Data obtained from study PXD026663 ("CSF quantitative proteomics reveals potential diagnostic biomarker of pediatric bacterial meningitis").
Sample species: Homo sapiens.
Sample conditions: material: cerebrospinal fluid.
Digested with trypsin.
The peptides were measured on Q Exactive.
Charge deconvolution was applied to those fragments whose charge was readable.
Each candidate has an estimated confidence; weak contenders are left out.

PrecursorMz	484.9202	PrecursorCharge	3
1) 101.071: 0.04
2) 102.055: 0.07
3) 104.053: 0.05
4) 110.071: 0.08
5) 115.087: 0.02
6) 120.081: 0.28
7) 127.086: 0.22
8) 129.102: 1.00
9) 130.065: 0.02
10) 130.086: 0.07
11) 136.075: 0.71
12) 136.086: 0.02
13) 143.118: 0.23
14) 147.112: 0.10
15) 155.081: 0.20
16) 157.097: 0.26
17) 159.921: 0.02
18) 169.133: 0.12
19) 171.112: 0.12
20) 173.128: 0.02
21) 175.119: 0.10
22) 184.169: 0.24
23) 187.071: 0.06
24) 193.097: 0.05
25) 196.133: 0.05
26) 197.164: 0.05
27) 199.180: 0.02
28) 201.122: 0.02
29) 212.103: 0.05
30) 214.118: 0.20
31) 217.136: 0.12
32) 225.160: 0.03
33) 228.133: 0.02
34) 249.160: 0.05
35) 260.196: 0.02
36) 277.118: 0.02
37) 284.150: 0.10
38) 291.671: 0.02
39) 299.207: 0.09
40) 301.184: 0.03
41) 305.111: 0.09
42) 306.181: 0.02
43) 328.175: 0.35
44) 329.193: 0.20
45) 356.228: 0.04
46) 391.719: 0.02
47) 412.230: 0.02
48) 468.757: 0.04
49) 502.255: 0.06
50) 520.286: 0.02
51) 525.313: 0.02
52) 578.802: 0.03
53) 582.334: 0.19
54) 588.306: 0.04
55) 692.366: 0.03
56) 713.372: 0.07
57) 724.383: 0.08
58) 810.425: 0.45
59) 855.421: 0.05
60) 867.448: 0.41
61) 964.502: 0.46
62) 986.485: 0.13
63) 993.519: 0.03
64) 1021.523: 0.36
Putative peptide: unknown
Measured neutral mass: 1451.739 Da